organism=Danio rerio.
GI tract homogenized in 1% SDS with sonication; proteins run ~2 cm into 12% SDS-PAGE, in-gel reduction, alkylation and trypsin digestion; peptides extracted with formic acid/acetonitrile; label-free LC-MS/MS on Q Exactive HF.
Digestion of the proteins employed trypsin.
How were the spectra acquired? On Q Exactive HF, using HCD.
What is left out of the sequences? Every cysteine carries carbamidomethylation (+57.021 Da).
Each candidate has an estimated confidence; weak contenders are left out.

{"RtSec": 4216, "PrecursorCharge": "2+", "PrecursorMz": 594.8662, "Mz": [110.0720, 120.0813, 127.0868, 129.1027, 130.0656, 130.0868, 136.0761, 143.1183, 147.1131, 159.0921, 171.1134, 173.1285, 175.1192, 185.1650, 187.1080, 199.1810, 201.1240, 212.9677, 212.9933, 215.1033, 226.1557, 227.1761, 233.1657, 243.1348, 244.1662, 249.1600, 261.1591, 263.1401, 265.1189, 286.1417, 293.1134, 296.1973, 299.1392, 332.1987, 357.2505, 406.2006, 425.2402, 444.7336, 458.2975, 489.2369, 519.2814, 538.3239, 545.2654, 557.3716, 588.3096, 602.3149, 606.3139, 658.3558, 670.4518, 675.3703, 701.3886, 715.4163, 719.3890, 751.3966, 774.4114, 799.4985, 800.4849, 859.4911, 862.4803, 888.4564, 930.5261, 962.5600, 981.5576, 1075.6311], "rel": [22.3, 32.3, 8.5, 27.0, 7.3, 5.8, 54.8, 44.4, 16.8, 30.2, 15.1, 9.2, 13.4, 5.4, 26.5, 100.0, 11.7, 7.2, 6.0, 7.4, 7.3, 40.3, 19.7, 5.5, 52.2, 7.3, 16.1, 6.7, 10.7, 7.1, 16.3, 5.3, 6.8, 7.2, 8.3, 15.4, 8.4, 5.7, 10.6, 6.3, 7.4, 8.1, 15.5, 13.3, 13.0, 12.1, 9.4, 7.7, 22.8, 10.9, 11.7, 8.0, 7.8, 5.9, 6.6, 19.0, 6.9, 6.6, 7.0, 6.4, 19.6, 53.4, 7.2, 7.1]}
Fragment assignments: 147.1131 [y1 +K] | 244.1662 [y2 +P] | 357.2505 [y3 +I] | 458.2975 [y4 +T] | 557.3716 [y5 +V] | 670.4518 [y6 +L] | 799.4985 [y7 +E] | 962.5600 [y8 +Y] | 1075.6311 [y9 +L] | 538.3239 [y9^2] | 227.1761 [b2 +LL] | 519.2814 [b4 +YE] | 129.1027 [y1-H2O] | 130.0868 [y1-NH3] | 226.1557 [y2-H2O] | 199.1810 [a2] | 173.1285 [internal VT-CO] | 201.1240 [internal VT] | 243.1348 [internal EL] | 265.1189 [internal YE-CO] | 293.1134 [internal YE] | 406.2006 [internal LYE] | 136.0761 [imm. Y]
What it could be:
1. LLYELVTIPK (99%)
Mods: none | Chemical formula: C58H97N11O15 | Monoisotopic mass: 1187.7166 Da | Precursor mass error: +1.1 ppm | Share of listed intensity explained: 52% | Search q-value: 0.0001 | Observed mass: 1187.718 Da
Apparently also in the isolation window: FLAALSAALADK, 2+, precursor 595.84. Ions: 261.1591 [b2] | 332.1987 [b3] | 675.3703 [y7] | 859.4911 [y9] | 930.5261 [y10]